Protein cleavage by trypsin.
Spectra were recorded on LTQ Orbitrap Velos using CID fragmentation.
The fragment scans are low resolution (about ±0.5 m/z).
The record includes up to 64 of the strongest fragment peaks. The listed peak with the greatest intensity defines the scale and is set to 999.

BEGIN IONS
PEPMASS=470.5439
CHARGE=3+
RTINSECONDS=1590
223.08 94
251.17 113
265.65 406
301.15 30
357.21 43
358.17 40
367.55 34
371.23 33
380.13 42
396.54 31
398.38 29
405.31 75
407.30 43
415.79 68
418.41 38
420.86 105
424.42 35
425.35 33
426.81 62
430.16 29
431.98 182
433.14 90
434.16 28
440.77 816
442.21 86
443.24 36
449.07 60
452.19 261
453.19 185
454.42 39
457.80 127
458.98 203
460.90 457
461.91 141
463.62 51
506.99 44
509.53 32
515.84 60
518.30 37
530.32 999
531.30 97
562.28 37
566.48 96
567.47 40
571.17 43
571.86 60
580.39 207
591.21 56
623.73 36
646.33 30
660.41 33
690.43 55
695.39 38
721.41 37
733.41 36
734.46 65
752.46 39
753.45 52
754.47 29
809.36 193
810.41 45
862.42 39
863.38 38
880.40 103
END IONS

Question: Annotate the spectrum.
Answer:
ion	m/z
y4+	530.32
y4++	265.65
y7++ +DNA	415.79
y9++ +SI	515.84
b2+ +SY	251.17
b3+ +E	380.13
b6+ +SID	695.39
b7+ +N	809.36
b8+ +A	880.40
b8++	440.77
b5-H2O+	562.28
b8-H2O+	862.42
b8-H2O++	431.98
a2+	223.08
b5+ or y10++	580.39
y4+ iso1	531.30
b7+ iso1	810.41

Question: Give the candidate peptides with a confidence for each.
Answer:
* SYESIDNAPEER: very high, 99%

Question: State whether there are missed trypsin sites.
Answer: It has none.

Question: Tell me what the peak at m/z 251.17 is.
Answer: m/z 251.17 = b2+; the first 2 residues (SY), charge 1+.